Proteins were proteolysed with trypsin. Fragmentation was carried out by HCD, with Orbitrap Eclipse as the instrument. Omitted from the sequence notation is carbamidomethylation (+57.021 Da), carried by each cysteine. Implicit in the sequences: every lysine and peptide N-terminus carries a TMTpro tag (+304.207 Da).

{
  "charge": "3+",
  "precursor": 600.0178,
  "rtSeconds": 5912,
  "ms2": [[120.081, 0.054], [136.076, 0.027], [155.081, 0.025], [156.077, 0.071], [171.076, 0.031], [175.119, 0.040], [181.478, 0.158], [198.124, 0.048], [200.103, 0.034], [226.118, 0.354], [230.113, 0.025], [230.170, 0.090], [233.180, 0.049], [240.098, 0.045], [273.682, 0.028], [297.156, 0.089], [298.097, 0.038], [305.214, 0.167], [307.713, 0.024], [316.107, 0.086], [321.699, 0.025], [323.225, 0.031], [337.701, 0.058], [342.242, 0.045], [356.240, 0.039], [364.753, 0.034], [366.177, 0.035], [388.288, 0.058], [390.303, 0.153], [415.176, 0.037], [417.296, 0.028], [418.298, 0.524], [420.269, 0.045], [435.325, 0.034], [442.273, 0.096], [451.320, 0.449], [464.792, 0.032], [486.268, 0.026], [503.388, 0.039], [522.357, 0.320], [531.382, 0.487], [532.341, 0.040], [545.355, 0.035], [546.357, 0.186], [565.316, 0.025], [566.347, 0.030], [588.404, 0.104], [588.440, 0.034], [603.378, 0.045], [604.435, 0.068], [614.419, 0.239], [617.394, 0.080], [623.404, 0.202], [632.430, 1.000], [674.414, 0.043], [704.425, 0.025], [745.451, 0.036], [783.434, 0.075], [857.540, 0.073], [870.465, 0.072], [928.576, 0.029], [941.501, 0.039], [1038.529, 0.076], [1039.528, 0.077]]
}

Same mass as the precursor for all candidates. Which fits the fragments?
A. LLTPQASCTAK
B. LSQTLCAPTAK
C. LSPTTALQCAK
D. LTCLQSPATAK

The answer is A.

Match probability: 99%
Peak annotations: 198.124 is internal PQ-CO, 200.103 is internal QA, 226.118 is internal PQ, 297.156 is internal PQA, 305.214 is whole tag, 390.303 is a1, 418.298 is b1, 451.320 is y1, 503.388 is a2, 522.357 is y2, 531.382 is b2, 604.435 is a3, 614.419 is b3-H2O, 623.404 is y3, 632.430 is b3, 783.434 is y4, 857.540 is b5, 870.465 is y5, 928.576 is b6, 941.501 is y6